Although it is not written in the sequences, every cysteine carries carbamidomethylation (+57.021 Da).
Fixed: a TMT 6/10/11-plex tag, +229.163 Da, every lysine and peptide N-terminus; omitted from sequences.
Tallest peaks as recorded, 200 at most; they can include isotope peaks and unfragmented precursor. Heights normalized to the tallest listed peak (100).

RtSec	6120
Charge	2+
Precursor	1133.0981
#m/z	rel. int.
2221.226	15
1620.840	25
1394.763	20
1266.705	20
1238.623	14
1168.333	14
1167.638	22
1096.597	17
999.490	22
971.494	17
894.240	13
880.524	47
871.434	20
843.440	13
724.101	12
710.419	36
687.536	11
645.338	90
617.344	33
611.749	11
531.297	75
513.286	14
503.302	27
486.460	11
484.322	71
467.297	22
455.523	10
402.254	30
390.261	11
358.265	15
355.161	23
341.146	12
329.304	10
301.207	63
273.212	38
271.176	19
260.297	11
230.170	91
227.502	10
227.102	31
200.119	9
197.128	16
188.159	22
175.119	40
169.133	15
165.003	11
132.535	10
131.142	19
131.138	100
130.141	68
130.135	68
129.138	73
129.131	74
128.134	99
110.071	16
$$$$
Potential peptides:
1) ATENPEQVASEGLPEPVLR: 99%
Chemical formula: C95[13C]4H162N25[15N]O34; Monoisotopic mass: 2264.1851 Da; Error: -1.5 ppm; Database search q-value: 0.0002; Protein: Large ribosomal subunit protein uL4m (MRPL4, Q9BYD3); Residues: 31-49; Taxon: Homo sapiens; Measured neutral mass: 2264.182 Da; Order not shown by the fragments: P5-E6, S10-E11, G12-L13, P14-E15, P16-L18
Fragment matches:
175.119 → y1
484.322 → y4
710.419 → y6
880.524 → y8
1096.597 → y10
1167.638 → y11
1266.705 → y12
1394.763 → y13
1620.840 → y15
301.207 → b1
402.254 → b2
531.297 → b3
645.338 → b4
871.434 → b6
999.490 → b7
271.176 → y2-NH3
467.297 → y4-NH3
513.286 → b3-H2O
1238.623 → b10-H2O
273.212 → a1
503.302 → a3
617.344 → a4
843.440 → a6
971.494 → a7
169.133 → internal PV-CO
197.128 → internal PV
227.102 → internal PE
341.146 → internal ENP
355.161 → internal PEQ
230.170 → intact tag
128.134 → reporter ion
129.131 → reporter ion
129.138 → reporter ion
130.135 → reporter ion
130.141 → reporter ion
131.138 → reporter ion
131.142 → reporter ion

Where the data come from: Organism of origin: Homo sapiens. Recorded for this sample: strain: KKU-213; material: biliary tract cancer cells; extract: whole proteome. Protein digestion was performed with trypsin. Spectra were acquired on Q Exactive.